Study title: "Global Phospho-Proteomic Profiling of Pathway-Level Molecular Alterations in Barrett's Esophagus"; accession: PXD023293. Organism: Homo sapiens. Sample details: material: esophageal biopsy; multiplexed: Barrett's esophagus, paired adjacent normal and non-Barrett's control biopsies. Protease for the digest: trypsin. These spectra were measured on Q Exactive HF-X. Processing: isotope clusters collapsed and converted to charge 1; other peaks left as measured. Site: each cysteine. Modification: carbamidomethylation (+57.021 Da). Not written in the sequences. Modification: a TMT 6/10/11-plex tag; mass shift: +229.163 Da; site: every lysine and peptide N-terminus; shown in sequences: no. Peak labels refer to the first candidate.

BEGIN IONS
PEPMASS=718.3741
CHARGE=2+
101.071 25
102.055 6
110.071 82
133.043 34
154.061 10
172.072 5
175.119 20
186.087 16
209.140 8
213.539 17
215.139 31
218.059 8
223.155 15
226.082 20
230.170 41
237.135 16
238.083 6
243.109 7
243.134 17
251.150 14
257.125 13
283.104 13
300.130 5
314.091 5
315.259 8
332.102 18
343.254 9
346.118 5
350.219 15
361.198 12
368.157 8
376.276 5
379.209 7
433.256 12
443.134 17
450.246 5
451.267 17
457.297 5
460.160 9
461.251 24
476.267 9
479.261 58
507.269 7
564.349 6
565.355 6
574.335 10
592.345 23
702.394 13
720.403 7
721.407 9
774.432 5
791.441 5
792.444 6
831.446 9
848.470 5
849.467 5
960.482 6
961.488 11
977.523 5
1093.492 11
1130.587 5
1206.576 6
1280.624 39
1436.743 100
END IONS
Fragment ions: 175.12 is y1 +R | 476.27 is y4 +VAM | 1093.49 is y10 | 343.25 is b1 +I | 457.30 is b2 +N | 702.39 is b5 +STG | 831.45 is b6 +E | 960.48 is b7 +E | 1130.59 is b9 +VA | 315.26 is a1 | 102.06 is imm. E | 230.17 is intact tag
Matches:
  INSTGEEVAMR, fairly confident
Calculated monoisotopic mass: 1434.7340 Da
Cleavages seen: 7 of 10
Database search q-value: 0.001
Observed mass: 1434.734 Da
Peptide ends: one end was not made by the enzyme
Order not fixed by the main ion series: S3-G5, V8-A9